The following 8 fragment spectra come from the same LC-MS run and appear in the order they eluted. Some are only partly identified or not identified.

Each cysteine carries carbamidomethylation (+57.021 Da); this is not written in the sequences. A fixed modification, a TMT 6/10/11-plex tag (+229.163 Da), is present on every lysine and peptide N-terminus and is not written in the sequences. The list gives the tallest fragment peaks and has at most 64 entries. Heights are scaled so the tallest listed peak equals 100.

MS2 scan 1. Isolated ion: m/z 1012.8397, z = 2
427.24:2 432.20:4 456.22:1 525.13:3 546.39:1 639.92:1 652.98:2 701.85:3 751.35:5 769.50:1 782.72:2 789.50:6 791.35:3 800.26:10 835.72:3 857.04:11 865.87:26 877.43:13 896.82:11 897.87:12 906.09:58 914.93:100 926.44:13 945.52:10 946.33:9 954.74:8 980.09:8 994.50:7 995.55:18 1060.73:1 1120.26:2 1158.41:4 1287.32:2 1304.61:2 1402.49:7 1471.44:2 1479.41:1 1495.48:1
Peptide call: SDNSRS(+79.97)SDEDS(+79.97)QAT(+79.97)G 0.50; or SDNSRSS(+79.97)DEDS(+79.97)QAT(+79.97)G 0.35; or SDNS(+79.97)RSSDEDS(+79.97)QAT(+79.97)G 0.10
Identified fragments for the first candidate:
mz,ion
432.20,b2
525.13,y5-H3PO4
701.85,b10++
789.50,b5
800.26,b12-H3PO4++
835.72,b13-H3PO4++
926.44,b14-H3PO4++
945.52,b7-H3PO4
1158.41,b8
1304.61,b10-H3PO4
1402.49,b10
1471.44,b11-H3PO4
1495.48,y13-H3PO4

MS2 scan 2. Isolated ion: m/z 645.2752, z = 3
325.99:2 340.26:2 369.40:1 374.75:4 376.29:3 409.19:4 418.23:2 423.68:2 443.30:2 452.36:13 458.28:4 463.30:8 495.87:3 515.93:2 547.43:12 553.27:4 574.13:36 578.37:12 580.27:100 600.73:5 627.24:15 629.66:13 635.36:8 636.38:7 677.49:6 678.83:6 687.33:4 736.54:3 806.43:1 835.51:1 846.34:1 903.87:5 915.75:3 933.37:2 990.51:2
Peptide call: S(+79.97)RS(+79.97)GS(+79.97)SPEVDSK 0.90; or S(+79.97)RS(+79.97)GSS(+79.97)PEVDSK 0.05
Molecular formula: C64[13C]8H125N18[15N]2O35P3
Precursor error: -0.0 ppm
Intensity explained: 63%
Identified fragments for the first candidate:
mz,ion
340.26,b4-H3PO4++
376.29,y1
423.68,b5-H3PO4++
452.36,y6++
463.30,y2
495.87,y7++
515.93,b7-H3PO4++
553.27,b2
578.37,y3
580.27,b8-H3PO4++
629.66,b8++ or b9-H3PO4++
677.49,y4
678.83,b9++
687.33,b10-H3PO4++
736.54,b10++
806.43,y5
846.34,b5-H3PO4
933.37,b6-H3PO4
990.51,y7

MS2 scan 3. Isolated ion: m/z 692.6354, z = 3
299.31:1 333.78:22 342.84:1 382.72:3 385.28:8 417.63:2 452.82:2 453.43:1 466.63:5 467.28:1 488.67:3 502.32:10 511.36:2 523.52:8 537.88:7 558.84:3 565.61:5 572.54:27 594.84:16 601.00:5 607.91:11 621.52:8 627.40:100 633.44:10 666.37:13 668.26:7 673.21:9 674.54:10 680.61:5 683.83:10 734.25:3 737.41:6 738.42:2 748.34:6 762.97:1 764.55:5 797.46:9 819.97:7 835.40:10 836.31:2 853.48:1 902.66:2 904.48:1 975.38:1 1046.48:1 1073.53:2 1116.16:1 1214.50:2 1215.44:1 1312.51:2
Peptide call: GRGPS(+79.97)PAAAS(+79.97)PEGS(+79.97)PLR 0.95
Molecular formula: C75[13C]4H134N24[15N]O34P3
Precursor error: +0.1 ppm
Intensity explained: 35%
Identified fragments:
mz,ion
333.78,b5-H3PO4++
385.28,y3
452.82,y8-H3PO4++
466.63,b7++
511.36,y5-H3PO4
572.54,b10-H3PO4++ or y10++
607.91,y12-H3PO4++
666.37,b5-H3PO4
734.25,b12++
737.41,y7-H3PO4
764.55,b5
797.46,b14-H3PO4++
835.40,y7
836.31,y7 isotope
902.66,b16-H3PO4++
904.48,y8-H3PO4
975.38,y9-H3PO4
1046.48,y10-H3PO4
1214.50,y12-H3PO4
1312.51,y12

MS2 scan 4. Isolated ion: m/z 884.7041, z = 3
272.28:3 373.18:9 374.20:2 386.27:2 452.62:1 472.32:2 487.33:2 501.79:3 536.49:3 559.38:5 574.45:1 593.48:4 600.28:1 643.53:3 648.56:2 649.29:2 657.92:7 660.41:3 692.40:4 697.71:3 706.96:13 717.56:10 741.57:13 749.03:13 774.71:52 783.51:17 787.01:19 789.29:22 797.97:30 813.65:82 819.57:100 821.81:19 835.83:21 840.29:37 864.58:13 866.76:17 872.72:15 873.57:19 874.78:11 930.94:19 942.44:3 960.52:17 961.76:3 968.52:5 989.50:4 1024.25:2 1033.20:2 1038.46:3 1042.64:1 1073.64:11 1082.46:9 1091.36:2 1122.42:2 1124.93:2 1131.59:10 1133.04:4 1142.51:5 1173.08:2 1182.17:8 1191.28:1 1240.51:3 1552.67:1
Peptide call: RTSST(+79.97)CS(+79.97)NES(+79.97)LSVGGTSVTPR 0.35; or RTSS(+79.97)TCS(+79.97)NES(+79.97)LSVGGTSVTPR 0.35; or RTS(+79.97)STCS(+79.97)NES(+79.97)LSVGGTSVTPR 0.10; or RTS(+79.97)S(+79.97)TCSNES(+79.97)LSVGGTSVTPR 0.05
Identified fragments for the first candidate:
mz,ion
272.28,y2
373.18,y3
374.20,y3 isotope
386.27,b1
472.32,y4
487.33,b2
501.79,b6++
536.49,b7-H3PO4++
559.38,y5
574.45,b3
593.48,b8-H3PO4++
657.92,b9-H3PO4++
660.41,y6
706.96,b9++
717.56,y7
741.57,b10-H3PO4++
774.71,y8
797.97,b11-H3PO4++
873.57,y9
930.94,b13-H2O++
960.52,y10
968.52,b14++
1038.46,b16-H2O++
1073.64,y11
1124.93,y20-H2O++
1131.59,b18-H2O++
1182.17,b19-H2O++
1240.51,y12
1552.67,y15-H3PO4

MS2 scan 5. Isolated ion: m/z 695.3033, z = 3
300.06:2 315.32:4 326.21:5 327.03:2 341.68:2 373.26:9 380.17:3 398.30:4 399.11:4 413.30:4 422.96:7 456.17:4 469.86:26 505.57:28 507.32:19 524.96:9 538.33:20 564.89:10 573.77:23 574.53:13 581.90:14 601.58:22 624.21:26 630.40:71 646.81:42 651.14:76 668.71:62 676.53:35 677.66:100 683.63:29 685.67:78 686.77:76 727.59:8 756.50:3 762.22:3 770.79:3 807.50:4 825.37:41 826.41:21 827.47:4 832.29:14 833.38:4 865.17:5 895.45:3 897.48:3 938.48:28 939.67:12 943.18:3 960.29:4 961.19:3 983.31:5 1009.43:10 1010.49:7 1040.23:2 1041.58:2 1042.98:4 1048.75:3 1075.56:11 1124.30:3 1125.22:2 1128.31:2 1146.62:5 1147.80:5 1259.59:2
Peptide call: TDS(+79.97)VIIADQT(+79.97)PT(+79.97)PTR 0.70; or T(+79.97)DSVIIADQT(+79.97)PT(+79.97)PTR 0.25
Identified fragments for the first candidate:
mz,ion
326.21,y5++
373.26,y3
469.86,b6++
505.57,b7++
524.96,y9-H3PO4++
538.33,y8++
564.89,y9-H2O++
573.77,y9++
630.40,y10++
651.14,y5
668.71,b10-H3PO4++
770.79,y13-H3PO4++
825.37,b5
826.41,b5 isotope
832.29,y6
833.38,y6 isotope
938.48,b6
939.67,b6 isotope
960.29,y7
1009.43,b7
1010.49,b7 isotope
1259.59,y10

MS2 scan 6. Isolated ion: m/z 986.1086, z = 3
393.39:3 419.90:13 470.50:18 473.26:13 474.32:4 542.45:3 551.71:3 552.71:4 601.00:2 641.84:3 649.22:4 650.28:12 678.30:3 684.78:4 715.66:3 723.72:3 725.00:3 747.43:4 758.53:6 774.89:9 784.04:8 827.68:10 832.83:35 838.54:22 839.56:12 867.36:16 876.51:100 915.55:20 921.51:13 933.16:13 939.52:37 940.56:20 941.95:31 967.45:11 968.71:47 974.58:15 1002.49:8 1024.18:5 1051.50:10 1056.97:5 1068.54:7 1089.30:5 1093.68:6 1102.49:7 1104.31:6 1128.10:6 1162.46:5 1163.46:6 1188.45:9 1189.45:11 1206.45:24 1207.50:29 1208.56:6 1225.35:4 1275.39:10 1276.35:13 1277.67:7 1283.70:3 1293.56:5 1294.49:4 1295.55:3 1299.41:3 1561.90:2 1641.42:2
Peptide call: YSPTS(+79.97)PTYSPTS(+79.97)PVYTPTS(+79.97)PK 0.50; or YS(+79.97)PTSPTYSPTS(+79.97)PVYTPTS(+79.97)PK 0.35; or Y(+79.97)SPTSPTYSPTS(+79.97)PVYTPTS(+79.97)PK 0.05
Identified fragments for the first candidate:
mz,ion
419.90,y5++
470.50,y6++
473.26,y2
474.32,y2 isotope
542.45,y3-H3PO4
551.71,y7++
650.28,a4 or y9++
678.30,b4
747.43,b5-H3PO4
774.89,y11-H2O++
832.83,y12++
838.54,y5
839.56,y5 isotope
867.36,y13-NH3++ or y13-H2O++
921.51,y6-H2O
939.52,y6
940.56,y6 isotope
1102.49,y7
1188.45,b8-H2O
1206.45,b8
1275.39,b9-H2O
1293.56,b9
1294.49,b9 isotope

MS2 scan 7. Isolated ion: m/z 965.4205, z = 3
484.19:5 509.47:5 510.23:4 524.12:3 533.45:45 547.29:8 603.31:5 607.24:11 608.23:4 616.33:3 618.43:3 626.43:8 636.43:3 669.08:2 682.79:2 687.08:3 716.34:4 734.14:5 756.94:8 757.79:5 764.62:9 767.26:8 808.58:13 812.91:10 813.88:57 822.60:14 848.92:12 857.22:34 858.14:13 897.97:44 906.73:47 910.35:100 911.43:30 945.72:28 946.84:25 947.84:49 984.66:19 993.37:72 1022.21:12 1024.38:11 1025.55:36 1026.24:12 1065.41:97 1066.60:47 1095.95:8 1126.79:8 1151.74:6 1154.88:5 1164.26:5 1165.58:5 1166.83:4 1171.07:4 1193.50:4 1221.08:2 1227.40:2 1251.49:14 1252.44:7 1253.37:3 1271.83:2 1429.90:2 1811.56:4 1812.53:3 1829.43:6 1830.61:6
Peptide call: SMVS(+79.97)PVPS(+79.97)PTGTISVPNSCPAS(+79.97)PR 0.90; or SMVS(+79.97)PVPSPT(+79.97)GTISVPNSCPAS(+79.97)PR 0.05
Molecular formula: C110[13C]4H192N30[15N]O46P3S2
Precursor error: +0.0 ppm
Intensity explained: 56%
Identified fragments for the first candidate:
mz,ion
484.19,y9-H3PO4++
533.45,y9++
547.29,b3
607.24,y5
608.23,y5 isotope
616.33,b4-H3PO4
626.43,y11++
682.79,y12++
756.94,b12-H2O++
767.26,y6
822.60,b13++
857.22,b14-H2O++
906.73,b15-H2O++
910.35,b6
911.43,b6 isotope
993.37,y18++ or y19-H3PO4++
1065.41,y9
1066.60,y9 isotope
1095.95,b19-H3PO4++
1165.58,y21-H2O++
1251.49,y11
1252.44,y11 isotope

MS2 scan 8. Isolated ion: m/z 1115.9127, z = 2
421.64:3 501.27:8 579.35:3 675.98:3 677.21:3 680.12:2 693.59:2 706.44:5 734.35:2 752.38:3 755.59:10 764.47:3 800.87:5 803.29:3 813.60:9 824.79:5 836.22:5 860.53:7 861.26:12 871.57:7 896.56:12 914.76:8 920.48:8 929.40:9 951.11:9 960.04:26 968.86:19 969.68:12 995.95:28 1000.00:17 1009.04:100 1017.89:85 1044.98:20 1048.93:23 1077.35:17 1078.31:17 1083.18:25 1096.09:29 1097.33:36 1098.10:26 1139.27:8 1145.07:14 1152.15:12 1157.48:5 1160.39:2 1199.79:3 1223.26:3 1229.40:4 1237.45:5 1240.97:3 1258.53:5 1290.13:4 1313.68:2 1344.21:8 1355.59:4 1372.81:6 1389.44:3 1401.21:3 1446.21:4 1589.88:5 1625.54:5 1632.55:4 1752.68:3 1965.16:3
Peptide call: RDSSWS(+79.97)ETS(+79.97)EAS(+79.97)YSGL 0.25; or RDSS(+79.97)WSETS(+79.97)EAS(+79.97)YSGL 0.15; or RDS(+79.97)SWSETS(+79.97)EAS(+79.97)YSGL 0.10; or RDSSWS(+79.97)ETS(+79.97)EASYS(+79.97)GL 0.05
Identified fragments for the first candidate:
mz,ion
501.27,b2
579.35,y6-H3PO4
677.21,y6
764.47,b11-H3PO4++
813.60,b11++
861.26,b5
929.40,b13-H3PO4++
1139.27,b7-H2O
1157.48,b7
1160.39,b8-H3PO4
1258.53,b8
1632.55,y14-H3PO4

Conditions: The sample originates from Homo sapiens. Recorded for this sample: strain: ALL-5 primary acute lymphoblastic leukemia cells; material: cells (G1 phase, elutriated); health: acute lymphoblastic leukemia; medium: Iscove's Modified Dulbecco's Medium with supplements; extract: phosphopeptide enriched (TiO2 and Fe-NTA). Cleavage enzyme: trypsin. Tandem mass spectra were obtained on Orbitrap Fusion Lumos. Fragment masses are of low resolution, good to about 0.5 m/z.